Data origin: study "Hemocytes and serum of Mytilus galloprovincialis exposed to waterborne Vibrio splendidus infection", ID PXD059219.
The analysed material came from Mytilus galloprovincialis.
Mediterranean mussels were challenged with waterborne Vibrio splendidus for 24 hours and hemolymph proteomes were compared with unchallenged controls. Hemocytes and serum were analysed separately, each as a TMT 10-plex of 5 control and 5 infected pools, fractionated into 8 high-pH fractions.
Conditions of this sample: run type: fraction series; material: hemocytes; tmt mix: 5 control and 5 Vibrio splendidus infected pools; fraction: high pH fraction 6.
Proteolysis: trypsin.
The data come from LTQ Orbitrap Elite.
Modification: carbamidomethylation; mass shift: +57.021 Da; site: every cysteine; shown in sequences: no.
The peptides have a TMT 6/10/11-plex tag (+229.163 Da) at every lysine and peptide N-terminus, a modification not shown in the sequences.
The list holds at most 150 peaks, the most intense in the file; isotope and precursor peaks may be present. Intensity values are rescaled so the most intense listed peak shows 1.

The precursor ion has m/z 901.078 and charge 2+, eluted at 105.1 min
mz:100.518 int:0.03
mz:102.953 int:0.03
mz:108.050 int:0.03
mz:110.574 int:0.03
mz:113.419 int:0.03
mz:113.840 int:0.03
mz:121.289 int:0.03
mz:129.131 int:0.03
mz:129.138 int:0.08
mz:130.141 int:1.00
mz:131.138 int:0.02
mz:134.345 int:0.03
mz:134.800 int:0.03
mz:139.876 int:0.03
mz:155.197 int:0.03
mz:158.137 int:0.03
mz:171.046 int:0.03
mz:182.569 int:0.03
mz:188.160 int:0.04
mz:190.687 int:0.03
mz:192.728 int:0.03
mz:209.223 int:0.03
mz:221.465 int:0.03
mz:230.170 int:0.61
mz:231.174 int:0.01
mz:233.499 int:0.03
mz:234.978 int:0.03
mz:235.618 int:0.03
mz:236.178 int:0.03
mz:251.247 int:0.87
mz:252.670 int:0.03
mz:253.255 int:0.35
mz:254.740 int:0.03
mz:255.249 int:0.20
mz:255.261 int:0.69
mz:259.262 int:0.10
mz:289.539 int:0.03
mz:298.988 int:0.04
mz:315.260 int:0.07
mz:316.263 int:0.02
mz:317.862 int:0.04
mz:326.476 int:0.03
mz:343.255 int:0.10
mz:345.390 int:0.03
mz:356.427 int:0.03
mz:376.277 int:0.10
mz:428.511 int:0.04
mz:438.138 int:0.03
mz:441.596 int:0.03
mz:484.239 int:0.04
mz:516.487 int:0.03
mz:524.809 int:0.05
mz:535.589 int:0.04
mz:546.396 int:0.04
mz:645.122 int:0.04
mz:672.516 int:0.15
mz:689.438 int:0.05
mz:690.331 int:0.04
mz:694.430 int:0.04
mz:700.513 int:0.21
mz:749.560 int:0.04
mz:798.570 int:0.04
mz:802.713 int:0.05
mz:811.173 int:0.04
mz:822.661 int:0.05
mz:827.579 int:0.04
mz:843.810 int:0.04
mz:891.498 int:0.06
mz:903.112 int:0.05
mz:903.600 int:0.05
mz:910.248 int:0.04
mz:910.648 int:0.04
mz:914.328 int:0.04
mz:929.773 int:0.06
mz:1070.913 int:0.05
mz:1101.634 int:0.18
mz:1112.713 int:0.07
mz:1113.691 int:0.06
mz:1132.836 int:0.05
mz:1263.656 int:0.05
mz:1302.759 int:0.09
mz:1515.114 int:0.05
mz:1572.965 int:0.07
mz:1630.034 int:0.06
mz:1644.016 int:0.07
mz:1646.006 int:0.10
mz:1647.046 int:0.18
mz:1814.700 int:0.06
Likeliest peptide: LKPISDAIEK, highly likely, 95%
Cleavages seen: 5 of 9 | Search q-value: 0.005 | Measured neutral mass: 1800.141 Da
Peak annotations: tag reporter 129.131; tag reporter 129.138; tag reporter 130.141; tag reporter 131.138; intact tag 230.170; intact tag 13C 231.174; a1 315.260; a1 13C 316.263; b1 343.255; y1 376.277; a2 672.516; y4 689.438; b2 700.513; y6 891.498; b4 910.648; y8 1101.634; b6 1112.713